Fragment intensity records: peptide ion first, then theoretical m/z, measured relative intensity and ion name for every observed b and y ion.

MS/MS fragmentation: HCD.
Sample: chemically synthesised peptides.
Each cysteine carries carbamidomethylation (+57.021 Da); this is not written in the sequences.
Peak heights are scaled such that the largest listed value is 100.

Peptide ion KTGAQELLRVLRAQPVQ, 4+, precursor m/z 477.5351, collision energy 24
147.076 23 y1+
230.150 1 b2+
243.637 1 b5++
246.145 1 y2+
287.171 1 b3+
308.158 1 b6++
343.198 1 y3+
358.208 1 b4+
364.701 1 b7++
403.915 1 b11+++
479.628 1 b13+++
486.267 1 b5+
517.311 1 y13+++
522.314 41 b14+++
554.665 5 b15+++
587.688 100 b16+++
615.310 1 b6+
646.912 1 y11++
711.433 1 y12++
782.968 1 b14++

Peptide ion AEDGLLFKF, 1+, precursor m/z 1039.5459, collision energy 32
294.181 71 y2+
373.135 74 b4+
441.250 59 y3+
486.219 100 b5+
554.334 27 y4+
599.304 58 b6+
724.439 28 y6+
839.466 26 y7+

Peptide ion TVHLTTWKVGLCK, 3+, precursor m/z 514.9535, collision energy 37
147.113 46 y1+
201.123 16 b2+
307.143 90 y2+
338.182 65 b3+
352.710 7 y6++
420.224 17 b7++
420.228 17 y3+
445.749 3 y7++
451.266 21 b4+
477.249 100 y4+
496.273 10 y8++
546.797 8 y9++
552.314 10 b5+
576.317 98 y5+
603.339 11 y10++
653.362 12 b6+
671.869 9 y11++
704.412 40 y6+
839.441 4 b7+
890.492 15 y7+
991.539 12 y8+
1092.587 20 y9+
1205.671 4 y10+

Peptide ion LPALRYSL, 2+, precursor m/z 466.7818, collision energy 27
132.102 2 y1+
211.144 4 b2+
219.134 1 y2+
282.181 1 b3+
357.719 1 b6++
361.713 1 y6++
382.197 1 y3+
395.265 1 b4+
401.235 2 b7++
410.240 100 y7++
538.298 2 y4+
551.366 1 b5+
651.382 7 y5+
714.430 1 b6+
722.420 25 y6+
801.462 1 b7+
819.472 21 y7+